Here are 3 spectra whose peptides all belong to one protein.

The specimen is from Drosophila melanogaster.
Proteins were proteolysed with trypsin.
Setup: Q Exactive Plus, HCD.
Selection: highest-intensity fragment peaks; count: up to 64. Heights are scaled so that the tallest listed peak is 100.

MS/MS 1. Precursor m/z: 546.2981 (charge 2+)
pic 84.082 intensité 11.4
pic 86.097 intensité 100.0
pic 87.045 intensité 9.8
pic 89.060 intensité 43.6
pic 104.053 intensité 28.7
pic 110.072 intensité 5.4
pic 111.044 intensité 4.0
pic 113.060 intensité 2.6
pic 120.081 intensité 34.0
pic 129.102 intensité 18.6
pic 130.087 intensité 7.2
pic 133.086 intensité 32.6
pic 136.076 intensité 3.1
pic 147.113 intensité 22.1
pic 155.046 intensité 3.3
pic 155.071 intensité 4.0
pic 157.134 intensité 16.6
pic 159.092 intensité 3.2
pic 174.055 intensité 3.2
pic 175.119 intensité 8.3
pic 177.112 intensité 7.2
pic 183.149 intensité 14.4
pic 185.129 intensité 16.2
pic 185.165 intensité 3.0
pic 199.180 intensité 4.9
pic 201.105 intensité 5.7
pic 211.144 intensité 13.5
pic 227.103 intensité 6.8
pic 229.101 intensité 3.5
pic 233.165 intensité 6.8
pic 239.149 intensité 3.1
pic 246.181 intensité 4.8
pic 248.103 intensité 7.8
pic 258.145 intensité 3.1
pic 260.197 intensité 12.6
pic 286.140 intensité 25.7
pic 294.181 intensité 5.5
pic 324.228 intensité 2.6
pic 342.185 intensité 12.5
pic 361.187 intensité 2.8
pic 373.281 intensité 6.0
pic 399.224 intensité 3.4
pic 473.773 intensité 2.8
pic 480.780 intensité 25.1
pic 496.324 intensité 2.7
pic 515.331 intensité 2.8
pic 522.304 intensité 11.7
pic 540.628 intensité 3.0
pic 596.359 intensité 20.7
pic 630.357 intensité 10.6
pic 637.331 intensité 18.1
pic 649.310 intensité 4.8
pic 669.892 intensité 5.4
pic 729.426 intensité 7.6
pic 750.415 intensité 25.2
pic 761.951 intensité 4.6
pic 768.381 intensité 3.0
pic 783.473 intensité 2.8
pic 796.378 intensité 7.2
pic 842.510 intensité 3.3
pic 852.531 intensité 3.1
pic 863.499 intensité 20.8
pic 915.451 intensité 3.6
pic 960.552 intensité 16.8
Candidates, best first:
- MPLIDFSIR 99%
Assigned peaks:
pic 84.082 intensité 11.4 ?
pic 86.097 intensité 100.0 immonium L/I
pic 87.045 intensité 9.8 ?
pic 89.060 intensité 43.6 ?
pic 104.053 intensité 28.7 immonium M
pic 110.072 intensité 5.4 ?
pic 111.044 intensité 4.0 ?
pic 113.060 intensité 2.6 ?
pic 120.081 intensité 34.0 immonium F
pic 129.102 intensité 18.6 ?
pic 130.087 intensité 7.2 ?
pic 133.086 intensité 32.6 ?
pic 136.076 intensité 3.1 ?
pic 147.113 intensité 22.1 ?
pic 155.046 intensité 3.3 ?
pic 155.071 intensité 4.0 ?
pic 157.134 intensité 16.6 ?
pic 159.092 intensité 3.2 ?
pic 174.055 intensité 3.2 ?
pic 175.119 intensité 8.3 y1
pic 177.112 intensité 7.2 ?
pic 183.149 intensité 14.4 int. PL-CO
pic 185.129 intensité 16.2 ?
pic 185.165 intensité 3.0 ?
pic 199.180 intensité 4.9 ?
pic 201.105 intensité 5.7 a2
pic 211.144 intensité 13.5 int. PL
pic 227.103 intensité 6.8 ?
pic 229.101 intensité 3.5 b2
pic 233.165 intensité 6.8 ?
pic 239.149 intensité 3.1 ?
pic 246.181 intensité 4.8 ?
pic 248.103 intensité 7.8 ?
pic 258.145 intensité 3.1 ?
pic 260.197 intensité 12.6 ?
pic 286.140 intensité 25.7 ?
pic 294.181 intensité 5.5 ?
pic 324.228 intensité 2.6 int. PLI
pic 342.185 intensité 12.5 b3
pic 361.187 intensité 2.8 ?
pic 373.281 intensité 6.0 ?
pic 399.224 intensité 3.4 ?
pic 473.773 intensité 2.8 ?
pic 480.780 intensité 25.1 y8^2
pic 496.324 intensité 2.7 ?
pic 515.331 intensité 2.8 ?
pic 522.304 intensité 11.7 y4
pic 540.628 intensité 3.0 ?
pic 596.359 intensité 20.7 ?
pic 630.357 intensité 10.6 ?
pic 637.331 intensité 18.1 y5
pic 649.310 intensité 4.8 ?
pic 669.892 intensité 5.4 ?
pic 729.426 intensité 7.6 ?
pic 750.415 intensité 25.2 y6
pic 761.951 intensité 4.6 ?
pic 768.381 intensité 3.0 ?
pic 783.473 intensité 2.8 ?
pic 796.378 intensité 7.2 ?
pic 842.510 intensité 3.3 ?
pic 852.531 intensité 3.1 ?
pic 863.499 intensité 20.8 y7
pic 915.451 intensité 3.6 ?
pic 960.552 intensité 16.8 y8

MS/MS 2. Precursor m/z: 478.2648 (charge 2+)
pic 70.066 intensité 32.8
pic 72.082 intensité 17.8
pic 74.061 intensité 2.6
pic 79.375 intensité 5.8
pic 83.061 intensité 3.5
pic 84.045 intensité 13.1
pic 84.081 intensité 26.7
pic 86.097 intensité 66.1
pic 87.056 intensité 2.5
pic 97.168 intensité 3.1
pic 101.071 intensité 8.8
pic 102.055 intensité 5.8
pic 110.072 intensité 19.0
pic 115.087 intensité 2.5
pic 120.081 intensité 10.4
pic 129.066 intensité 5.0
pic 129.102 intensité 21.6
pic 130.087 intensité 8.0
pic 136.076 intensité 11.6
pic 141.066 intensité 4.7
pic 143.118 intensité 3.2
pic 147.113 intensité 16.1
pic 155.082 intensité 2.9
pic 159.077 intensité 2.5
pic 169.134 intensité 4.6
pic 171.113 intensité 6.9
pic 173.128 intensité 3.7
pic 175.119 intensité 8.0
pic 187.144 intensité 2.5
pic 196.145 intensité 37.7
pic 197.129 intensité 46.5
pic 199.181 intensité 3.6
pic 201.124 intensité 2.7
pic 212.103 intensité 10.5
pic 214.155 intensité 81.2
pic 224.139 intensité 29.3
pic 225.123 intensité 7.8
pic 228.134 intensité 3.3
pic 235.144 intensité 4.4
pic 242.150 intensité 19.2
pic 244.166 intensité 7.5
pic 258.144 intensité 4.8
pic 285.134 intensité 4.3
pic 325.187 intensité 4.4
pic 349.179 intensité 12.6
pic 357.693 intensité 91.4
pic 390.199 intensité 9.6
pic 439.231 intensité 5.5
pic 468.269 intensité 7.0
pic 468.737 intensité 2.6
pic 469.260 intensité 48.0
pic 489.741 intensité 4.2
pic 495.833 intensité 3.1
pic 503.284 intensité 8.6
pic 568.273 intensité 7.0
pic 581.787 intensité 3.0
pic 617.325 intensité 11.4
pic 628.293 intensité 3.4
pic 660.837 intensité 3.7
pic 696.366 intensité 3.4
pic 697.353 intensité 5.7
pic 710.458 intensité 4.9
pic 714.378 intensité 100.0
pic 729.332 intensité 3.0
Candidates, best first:
- QLPNLNEK 99%
Assigned peaks:
pic 70.066 intensité 32.8 immonium P
pic 72.082 intensité 17.8 ?
pic 74.061 intensité 2.6 ?
pic 79.375 intensité 5.8 ?
pic 83.061 intensité 3.5 ?
pic 84.045 intensité 13.1 immonium E-H2O
pic 84.081 intensité 26.7 immonium K-NH3
pic 86.097 intensité 66.1 immonium L/I
pic 87.056 intensité 2.5 immonium N
pic 97.168 intensité 3.1 ?
pic 101.071 intensité 8.8 a1
pic 102.055 intensité 5.8 immonium E
pic 110.072 intensité 19.0 ?
pic 115.087 intensité 2.5 ?
pic 120.081 intensité 10.4 ?
pic 129.066 intensité 5.0 ?
pic 129.102 intensité 21.6 y1-H2O
pic 130.087 intensité 8.0 y1-NH3
pic 136.076 intensité 11.6 ?
pic 141.066 intensité 4.7 ?
pic 143.118 intensité 3.2 ?
pic 147.113 intensité 16.1 y1
pic 155.082 intensité 2.9 ?
pic 159.077 intensité 2.5 ?
pic 169.134 intensité 4.6 ?
pic 171.113 intensité 6.9 ?
pic 173.128 intensité 3.7 ?
pic 175.119 intensité 8.0 ?
pic 187.144 intensité 2.5 ?
pic 196.145 intensité 37.7 ?
pic 197.129 intensité 46.5 ?
pic 199.181 intensité 3.6 ?
pic 201.124 intensité 2.7 ?
pic 212.103 intensité 10.5 int. PN
pic 214.155 intensité 81.2 a2
pic 224.139 intensité 29.3 b2-H2O
pic 225.123 intensité 7.8 b2-NH3
pic 228.134 intensité 3.3 int. NL
pic 235.144 intensité 4.4 ?
pic 242.150 intensité 19.2 b2
pic 244.166 intensité 7.5 ?
pic 258.144 intensité 4.8 y2-H2O
pic 285.134 intensité 4.3 ?
pic 325.187 intensité 4.4 int. LPN
pic 349.179 intensité 12.6 y6-NH3^2
pic 357.693 intensité 91.4 y6^2
pic 390.199 intensité 9.6 y3
pic 439.231 intensité 5.5 int. PNLN
pic 468.269 intensité 7.0 ?
pic 468.737 intensité 2.6 ?
pic 469.260 intensité 48.0 precursor-H2O^2
pic 489.741 intensité 4.2 ?
pic 495.833 intensité 3.1 ?
pic 503.284 intensité 8.6 y4
pic 568.273 intensité 7.0 int. PNLNE
pic 581.787 intensité 3.0 ?
pic 617.325 intensité 11.4 y5
pic 628.293 intensité 3.4 ?
pic 660.837 intensité 3.7 ?
pic 696.366 intensité 3.4 y6-H2O
pic 697.353 intensité 5.7 y6-NH3
pic 710.458 intensité 4.9 ?
pic 714.378 intensité 100.0 y6
pic 729.332 intensité 3.0 ?

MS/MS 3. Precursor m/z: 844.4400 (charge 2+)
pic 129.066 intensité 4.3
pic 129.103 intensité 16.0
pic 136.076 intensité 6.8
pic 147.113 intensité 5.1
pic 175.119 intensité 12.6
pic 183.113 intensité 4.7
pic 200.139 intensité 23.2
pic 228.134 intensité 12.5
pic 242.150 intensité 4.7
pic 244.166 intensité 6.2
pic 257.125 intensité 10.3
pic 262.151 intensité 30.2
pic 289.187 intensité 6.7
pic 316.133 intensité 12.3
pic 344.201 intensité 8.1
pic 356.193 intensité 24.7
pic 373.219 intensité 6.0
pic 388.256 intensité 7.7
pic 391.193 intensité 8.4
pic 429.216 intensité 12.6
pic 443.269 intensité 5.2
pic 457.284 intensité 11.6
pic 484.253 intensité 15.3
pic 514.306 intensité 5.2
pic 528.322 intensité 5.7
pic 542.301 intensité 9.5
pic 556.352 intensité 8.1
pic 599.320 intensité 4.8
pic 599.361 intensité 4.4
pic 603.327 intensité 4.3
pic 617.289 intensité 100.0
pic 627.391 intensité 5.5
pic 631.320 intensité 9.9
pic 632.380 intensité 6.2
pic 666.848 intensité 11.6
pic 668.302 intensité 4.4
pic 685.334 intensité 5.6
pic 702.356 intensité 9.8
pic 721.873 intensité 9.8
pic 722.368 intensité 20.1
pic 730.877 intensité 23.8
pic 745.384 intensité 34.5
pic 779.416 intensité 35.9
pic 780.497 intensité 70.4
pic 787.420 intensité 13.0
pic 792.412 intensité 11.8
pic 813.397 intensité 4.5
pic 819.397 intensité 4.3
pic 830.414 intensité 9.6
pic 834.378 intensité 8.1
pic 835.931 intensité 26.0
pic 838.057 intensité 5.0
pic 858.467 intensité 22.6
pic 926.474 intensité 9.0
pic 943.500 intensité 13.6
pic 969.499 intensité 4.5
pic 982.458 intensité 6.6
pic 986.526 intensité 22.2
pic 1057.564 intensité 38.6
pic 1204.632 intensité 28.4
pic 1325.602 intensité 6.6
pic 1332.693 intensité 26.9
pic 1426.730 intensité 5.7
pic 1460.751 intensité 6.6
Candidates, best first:
- NLQQFAQLKPEESR 99%
Assigned peaks:
pic 129.066 intensité 4.3 ?
pic 129.103 intensité 16.0 ?
pic 136.076 intensité 6.8 ?
pic 147.113 intensité 5.1 ?
pic 175.119 intensité 12.6 y1
pic 183.113 intensité 4.7 ?
pic 200.139 intensité 23.2 a2
pic 228.134 intensité 12.5 b2
pic 242.150 intensité 4.7 int. LQ
pic 244.166 intensité 6.2 ?
pic 257.125 intensité 10.3 int. QQ
pic 262.151 intensité 30.2 y2
pic 289.187 intensité 6.7 ?
pic 316.133 intensité 12.3 ?
pic 344.201 intensité 8.1 ?
pic 356.193 intensité 24.7 b3
pic 373.219 intensité 6.0 ?
pic 388.256 intensité 7.7 ?
pic 391.193 intensité 8.4 y3
pic 429.216 intensité 12.6 ?
pic 443.269 intensité 5.2 ?
pic 457.284 intensité 11.6 ?
pic 484.253 intensité 15.3 b4
pic 514.306 intensité 5.2 ?
pic 528.322 intensité 5.7 ?
pic 542.301 intensité 9.5 ?
pic 556.352 intensité 8.1 ?
pic 599.320 intensité 4.8 ?
pic 599.361 intensité 4.4 ?
pic 603.327 intensité 4.3 a5
pic 617.289 intensité 100.0 y5
pic 627.391 intensité 5.5 ?
pic 631.320 intensité 9.9 b5
pic 632.380 intensité 6.2 ?
pic 666.848 intensité 11.6 y11^2
pic 668.302 intensité 4.4 ?
pic 685.334 intensité 5.6 b6-NH3
pic 702.356 intensité 9.8 b6
pic 721.873 intensité 9.8 y12-H2O^2
pic 722.368 intensité 20.1 y12-NH3^2
pic 730.877 intensité 23.8 y12^2
pic 745.384 intensité 34.5 y6
pic 779.416 intensité 35.9 ?
pic 780.497 intensité 70.4 ?
pic 787.420 intensité 13.0 y13^2
pic 792.412 intensité 11.8 ?
pic 813.397 intensité 4.5 b7-NH3
pic 819.397 intensité 4.3 ?
pic 830.414 intensité 9.6 b7
pic 834.378 intensité 8.1 ?
pic 835.931 intensité 26.0 precursor-NH3^2
pic 838.057 intensité 5.0 ?
pic 858.467 intensité 22.6 y7
pic 926.474 intensité 9.0 b8-NH3
pic 943.500 intensité 13.6 b8
pic 969.499 intensité 4.5 y8-NH3
pic 982.458 intensité 6.6 ?
pic 986.526 intensité 22.2 y8
pic 1057.564 intensité 38.6 y9
pic 1204.632 intensité 28.4 y10
pic 1325.602 intensité 6.6 ?
pic 1332.693 intensité 26.9 y11
pic 1426.730 intensité 5.7 b12
pic 1460.751 intensité 6.6 y12

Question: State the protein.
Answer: RE14391p (Sec63, Q9VS57).

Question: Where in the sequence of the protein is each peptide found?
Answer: QLPNLNEK (282-289), NLQQFAQLKPEESR (407-420), MPLIDFSIR (441-449).

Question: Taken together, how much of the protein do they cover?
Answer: 4% coverage, from 31 of 753 residues.